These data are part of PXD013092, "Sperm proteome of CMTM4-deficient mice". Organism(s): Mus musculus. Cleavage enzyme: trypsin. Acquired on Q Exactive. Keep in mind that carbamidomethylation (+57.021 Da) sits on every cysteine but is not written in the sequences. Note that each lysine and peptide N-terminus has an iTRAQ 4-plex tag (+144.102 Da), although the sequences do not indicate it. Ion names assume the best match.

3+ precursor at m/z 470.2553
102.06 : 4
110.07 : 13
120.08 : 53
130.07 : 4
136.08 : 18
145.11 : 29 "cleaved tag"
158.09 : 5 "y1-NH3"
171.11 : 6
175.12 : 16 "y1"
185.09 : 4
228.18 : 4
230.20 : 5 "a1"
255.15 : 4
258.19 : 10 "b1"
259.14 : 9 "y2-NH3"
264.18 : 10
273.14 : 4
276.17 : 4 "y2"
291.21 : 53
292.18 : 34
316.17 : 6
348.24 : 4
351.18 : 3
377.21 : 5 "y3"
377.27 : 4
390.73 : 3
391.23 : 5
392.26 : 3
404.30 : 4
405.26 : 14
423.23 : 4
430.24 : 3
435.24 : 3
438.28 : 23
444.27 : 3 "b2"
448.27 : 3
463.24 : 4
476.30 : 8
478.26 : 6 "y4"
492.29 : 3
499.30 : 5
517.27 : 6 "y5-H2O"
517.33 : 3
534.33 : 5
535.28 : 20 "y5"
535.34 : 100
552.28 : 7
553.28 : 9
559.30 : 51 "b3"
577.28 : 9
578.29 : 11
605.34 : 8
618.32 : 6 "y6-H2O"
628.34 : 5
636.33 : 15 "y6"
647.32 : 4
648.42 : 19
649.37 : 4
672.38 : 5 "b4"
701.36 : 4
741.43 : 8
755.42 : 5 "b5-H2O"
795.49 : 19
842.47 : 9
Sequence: LWDLTTGTTTR [99%]
Molecular formula: C59[13C]3H101N16[15N]O20
Cleavages seen: 10 of 10
Source protein: Small ribosomal subunit protein RACK1 (Rack1, P68040)
Taxon: Mus musculus
Order not shown by the fragments: none